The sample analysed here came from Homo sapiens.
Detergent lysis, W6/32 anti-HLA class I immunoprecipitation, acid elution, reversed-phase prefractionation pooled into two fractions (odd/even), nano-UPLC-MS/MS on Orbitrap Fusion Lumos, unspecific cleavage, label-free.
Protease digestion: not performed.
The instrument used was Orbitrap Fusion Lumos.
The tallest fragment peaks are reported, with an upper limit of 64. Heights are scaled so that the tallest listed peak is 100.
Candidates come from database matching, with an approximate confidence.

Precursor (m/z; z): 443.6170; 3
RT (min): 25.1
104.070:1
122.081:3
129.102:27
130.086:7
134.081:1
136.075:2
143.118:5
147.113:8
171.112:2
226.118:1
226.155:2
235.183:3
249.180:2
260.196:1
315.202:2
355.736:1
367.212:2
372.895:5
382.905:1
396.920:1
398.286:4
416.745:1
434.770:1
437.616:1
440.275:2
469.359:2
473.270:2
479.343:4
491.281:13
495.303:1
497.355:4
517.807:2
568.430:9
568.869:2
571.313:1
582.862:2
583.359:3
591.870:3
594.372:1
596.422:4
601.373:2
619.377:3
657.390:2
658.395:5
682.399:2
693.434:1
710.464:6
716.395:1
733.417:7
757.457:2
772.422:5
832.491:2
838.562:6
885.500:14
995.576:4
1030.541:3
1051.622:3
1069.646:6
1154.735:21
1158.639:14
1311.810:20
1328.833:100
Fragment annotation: 147.113 y1 +K; 260.196 y2 +L; 491.281 y5 +GSS; 619.377 y6 +K; 733.417 y7 +N; 367.212 y7++; 832.491 y8 +V; 416.745 y8++; 398.286 b3 +RIK; 497.355 b4 +V; 249.180 b4++; 596.422 b5 +V; 710.464 b6 +N; 355.736 b6++; 838.562 b7 +K; 1069.646 b10 +GSS; 591.870 b11++ +L; 129.102 y1-H2O; 130.086 y1-NH3; 473.270 y5-H2O; 716.395 y7-NH3; 1154.735 y11-H2O; 479.343 b4-H2O; 693.434 b6-NH3; 1051.622 b10-H2O; 582.862 b11-H2O++; 583.359 b11-NH3++; 469.359 a4; 568.430 a5; 437.616 prec-H2O+++; 1328.833 prec
Matches:
  RIKVVNKGSSLK - 0.99
Molecular formula: C58H109N19O16 | Precursor error: -0.6 ppm | Matched intensity: 70% | Bonds covered: 7 of 11 | From protein: C2 calcium-dependent domain-containing protein 4C (C2CD4C, Q8TF44) | Measured neutral mass: 1327.829 Da | Order taken from the database: R1-K3, G8-S10